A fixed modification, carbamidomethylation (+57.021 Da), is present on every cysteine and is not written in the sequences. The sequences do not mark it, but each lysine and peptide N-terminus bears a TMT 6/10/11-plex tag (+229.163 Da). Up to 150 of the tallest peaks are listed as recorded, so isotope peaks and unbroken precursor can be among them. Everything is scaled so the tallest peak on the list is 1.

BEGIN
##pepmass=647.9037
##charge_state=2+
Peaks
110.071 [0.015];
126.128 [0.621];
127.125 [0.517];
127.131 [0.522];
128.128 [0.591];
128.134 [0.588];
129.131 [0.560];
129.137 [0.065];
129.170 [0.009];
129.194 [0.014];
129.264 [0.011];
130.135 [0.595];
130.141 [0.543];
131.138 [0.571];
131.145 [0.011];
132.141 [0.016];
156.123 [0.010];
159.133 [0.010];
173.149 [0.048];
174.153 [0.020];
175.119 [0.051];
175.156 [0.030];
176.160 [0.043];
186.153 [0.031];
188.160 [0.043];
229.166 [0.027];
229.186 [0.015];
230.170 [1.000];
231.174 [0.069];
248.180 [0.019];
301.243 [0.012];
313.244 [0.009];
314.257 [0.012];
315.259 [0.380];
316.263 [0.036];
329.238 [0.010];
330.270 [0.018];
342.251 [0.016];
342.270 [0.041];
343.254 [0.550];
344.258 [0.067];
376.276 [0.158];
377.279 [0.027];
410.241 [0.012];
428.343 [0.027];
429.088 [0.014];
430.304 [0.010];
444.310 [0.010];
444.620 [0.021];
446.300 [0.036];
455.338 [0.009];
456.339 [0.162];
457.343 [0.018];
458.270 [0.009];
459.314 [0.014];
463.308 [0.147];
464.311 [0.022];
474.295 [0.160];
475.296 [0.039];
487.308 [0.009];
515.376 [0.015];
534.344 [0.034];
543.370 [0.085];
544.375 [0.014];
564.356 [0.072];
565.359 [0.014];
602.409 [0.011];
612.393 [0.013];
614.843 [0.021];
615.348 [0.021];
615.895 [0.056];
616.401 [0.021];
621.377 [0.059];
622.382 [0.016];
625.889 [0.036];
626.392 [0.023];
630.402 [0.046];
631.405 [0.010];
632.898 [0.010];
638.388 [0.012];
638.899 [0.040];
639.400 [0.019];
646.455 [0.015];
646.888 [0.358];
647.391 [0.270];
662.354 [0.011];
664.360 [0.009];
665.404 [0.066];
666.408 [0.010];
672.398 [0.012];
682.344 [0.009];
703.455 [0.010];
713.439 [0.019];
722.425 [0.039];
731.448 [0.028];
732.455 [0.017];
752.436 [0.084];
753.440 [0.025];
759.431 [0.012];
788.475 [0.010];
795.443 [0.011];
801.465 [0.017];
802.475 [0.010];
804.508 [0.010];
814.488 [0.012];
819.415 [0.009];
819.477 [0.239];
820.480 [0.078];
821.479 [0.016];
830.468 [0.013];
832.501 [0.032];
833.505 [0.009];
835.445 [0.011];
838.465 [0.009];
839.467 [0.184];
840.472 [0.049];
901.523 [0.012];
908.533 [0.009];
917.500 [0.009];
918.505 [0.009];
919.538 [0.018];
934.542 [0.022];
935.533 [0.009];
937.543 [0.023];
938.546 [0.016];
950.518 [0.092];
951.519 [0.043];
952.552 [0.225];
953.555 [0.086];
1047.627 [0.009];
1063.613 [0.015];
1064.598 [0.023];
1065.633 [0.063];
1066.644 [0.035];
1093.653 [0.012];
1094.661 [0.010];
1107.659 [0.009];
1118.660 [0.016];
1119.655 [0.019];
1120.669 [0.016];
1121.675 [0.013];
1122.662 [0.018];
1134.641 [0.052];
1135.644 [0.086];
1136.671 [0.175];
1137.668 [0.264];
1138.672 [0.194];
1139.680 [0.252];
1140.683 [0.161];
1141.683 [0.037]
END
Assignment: ILSSTTSK, very strong, 99%
Modifications: only the fixed ones | Formula: C51[13C]8H105N11[15N]2O18 | Calculated monoisotopic mass: 1293.7910 Da | Mass error: +1.5 ppm | Intensity explained: 72% | Bond coverage: 7 of 7 | From protein: Alpha-internexin (Ina, P23565) | Position in protein: 431-438 | Species: Rattus norvegicus | Observed mass: 1293.793 Da | Order not fixed by the main ion series: none
Matched peaks:
ion	m/z
tag reporter	126.128
tag reporter	127.125
tag reporter	127.131
tag reporter	128.128
tag reporter	128.134
tag reporter	129.131
tag reporter	129.137
tag reporter	130.135
tag reporter	130.141
tag reporter	131.138
tag reporter	131.145
tag reporter iso1	132.141
intact tag	230.170
intact tag iso1	231.174
a1	315.259
a1 iso1	316.263
b1	343.254
b1 iso1	344.258
y1	376.276
y1 iso1	377.279
a2	428.343
b2	456.339
b2 iso1	457.343
y2	463.308
y2 iso1	464.311
a3	515.376
b3	543.370
b3 iso1	544.375
y3	564.356
y3 iso1	565.359
a4	602.409
b4-H2O	612.393
b4	630.402
b4 iso1	631.405
parent-H2O++	638.899
parent-H2O++ iso1	639.400
y4-H2O	647.391
y4	665.404
y4 iso1	666.408
a5	703.455
b5-H2O	713.439
b5	731.448
b5 iso1	732.455
y5	752.436
y5 iso1	753.440
a6	804.508
b6-H2O	814.488
b6	832.501
b6 iso1	833.505
y6	839.467
y6 iso1	840.472
b7-H2O	901.523
b7	919.538
y7-H2O	934.542
y7-NH3	935.533
y7	952.552
y7 iso1	953.555

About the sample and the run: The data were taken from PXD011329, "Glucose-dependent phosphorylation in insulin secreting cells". Species of origin: Rattus norvegicus. Recorded for this sample: strain: INS-1E; material: cell lysate; medium: Krebs-Ringer bicarbonate HEPES buffer; multiplexed conditions: high glucose 16.7 mM and low glucose 2.5 mM at 5, 30 and 60 min. For digestion, trypsin was used. The instrument was LTQ Orbitrap Elite.